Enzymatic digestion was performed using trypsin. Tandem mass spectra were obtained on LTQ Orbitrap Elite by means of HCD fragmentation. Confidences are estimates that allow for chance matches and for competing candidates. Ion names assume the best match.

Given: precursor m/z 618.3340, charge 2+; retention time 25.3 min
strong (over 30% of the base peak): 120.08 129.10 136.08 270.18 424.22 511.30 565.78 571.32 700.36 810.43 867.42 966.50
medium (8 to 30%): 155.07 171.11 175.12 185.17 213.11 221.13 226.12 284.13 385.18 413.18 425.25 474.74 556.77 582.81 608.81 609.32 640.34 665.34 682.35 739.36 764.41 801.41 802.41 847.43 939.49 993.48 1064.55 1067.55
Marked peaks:
682.35 → y(6)
739.36 → y(7)
867.42 → y(9)
966.50 → y(10)
270.18 → b(3)
474.74 → y(10)-H2O^2
129.10 → a(2)
136.08 → imm. Y
What it could be:
- GVIVGAGAYTAEK (prob. 0.90)
Modified residues: none; Formula: C55H90N14O18; Calculated mass: 1234.6558 Da; Precursor mass error: -1.9 ppm; Intensity explained: 24%; Bonds covered: 4 of 12; Order taken from the database: G1-I3, G5-A6, A8-K13